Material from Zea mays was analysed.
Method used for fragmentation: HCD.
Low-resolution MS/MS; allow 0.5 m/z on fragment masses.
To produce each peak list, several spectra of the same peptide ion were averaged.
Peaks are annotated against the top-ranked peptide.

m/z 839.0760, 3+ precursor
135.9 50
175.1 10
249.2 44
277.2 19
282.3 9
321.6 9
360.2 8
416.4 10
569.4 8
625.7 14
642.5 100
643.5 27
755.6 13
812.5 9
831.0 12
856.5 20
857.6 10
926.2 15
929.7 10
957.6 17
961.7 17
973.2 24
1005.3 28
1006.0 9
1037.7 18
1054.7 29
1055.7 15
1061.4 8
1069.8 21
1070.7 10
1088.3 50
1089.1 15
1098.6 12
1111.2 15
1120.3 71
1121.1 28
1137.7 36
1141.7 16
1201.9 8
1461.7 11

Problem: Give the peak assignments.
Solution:
175.1 y1 +R
416.4 y3 +IQ
642.5 y5 +PE
755.6 y6 +I
856.5 y7 +T
957.6 y8 +T
1054.7 y9 +P
1141.7 y10 +S
926.2 y15++
961.7 y16++ +A
1005.3 y17++ +S
1069.8 y18++ +E
1120.3 y19++ +T
1201.9 y20++ +Y
277.2 b2 +LY
1098.6 b9
1461.7 b12 +EM[+15.9949]S
1037.7 y9-NH3
1111.2 y19-H2O++
360.2 b3-H2O
249.2 a2
135.9 imm Y
643.5 y5 isotope
857.6 y7 isotope
1055.7 y9 isotope

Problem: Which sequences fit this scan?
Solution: LYTESAYRNEM[+15.9949]SPTTIPEIQR - firm

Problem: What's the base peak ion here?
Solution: m/z 642.5 represents y5, namely the last 5 residues (PEIQR), charge 1+.

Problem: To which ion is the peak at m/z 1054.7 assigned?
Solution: The ion at m/z 1054.7 is y9, corresponding to the last 9 residues (PTTIPEIQR), charge 1+.

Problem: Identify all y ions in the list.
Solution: y1, y3, y5, y6, y7, y8, y9, y10, y15, y16, y17, y18, y19 and y20.